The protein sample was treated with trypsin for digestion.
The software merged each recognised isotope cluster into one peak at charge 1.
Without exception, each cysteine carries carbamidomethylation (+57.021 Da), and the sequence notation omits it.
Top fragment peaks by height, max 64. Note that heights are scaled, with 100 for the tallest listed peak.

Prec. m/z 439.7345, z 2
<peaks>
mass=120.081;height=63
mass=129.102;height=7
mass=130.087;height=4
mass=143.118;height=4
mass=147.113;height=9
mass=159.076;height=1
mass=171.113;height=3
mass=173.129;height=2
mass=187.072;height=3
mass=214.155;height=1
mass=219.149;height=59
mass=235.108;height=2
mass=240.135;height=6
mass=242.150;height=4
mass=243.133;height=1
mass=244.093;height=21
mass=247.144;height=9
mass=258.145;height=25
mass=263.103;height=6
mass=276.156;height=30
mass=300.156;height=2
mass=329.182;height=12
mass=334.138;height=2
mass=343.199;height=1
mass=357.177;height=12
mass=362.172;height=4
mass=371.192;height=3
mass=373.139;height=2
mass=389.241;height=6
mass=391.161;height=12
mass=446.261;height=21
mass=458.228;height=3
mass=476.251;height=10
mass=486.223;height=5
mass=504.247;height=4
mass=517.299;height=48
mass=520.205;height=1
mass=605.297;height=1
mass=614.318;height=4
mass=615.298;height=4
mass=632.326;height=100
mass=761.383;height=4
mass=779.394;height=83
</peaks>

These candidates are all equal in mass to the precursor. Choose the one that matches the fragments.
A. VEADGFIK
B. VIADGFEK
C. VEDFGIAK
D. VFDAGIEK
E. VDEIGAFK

Answer: D (VFDAGIEK). The b and y ion matches total 3 for A, 3 for B, 2 for C, 9 for D and 2 for E.

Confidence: very strong
Peaks accounted for: F immonium 120.081 | y1-H2O 129.102 | y1-NH3 130.087 | int GI-CO 143.118 | y1 147.113 | int DA-CO 159.076 | int GI 171.113 | int DA 187.072 | a2 219.149 | int FD-CO 235.108 | int AGI 242.150 | int IE 243.133 | int DAG 244.093 | b2 247.144 | y2-H2O 258.145 | int FD 263.103 | y2 276.156 | int GIE 300.156 | int FDA 334.138 | int DAGI 357.177 | b3 362.172 | int AGIE 371.192 | y3 389.241 | int FDAG 391.161 | y4 446.261 | y5 517.299 | y6-H2O 614.318 | y6-NH3 615.298 | y6 632.326 | y7-H2O 761.383 | y7 779.394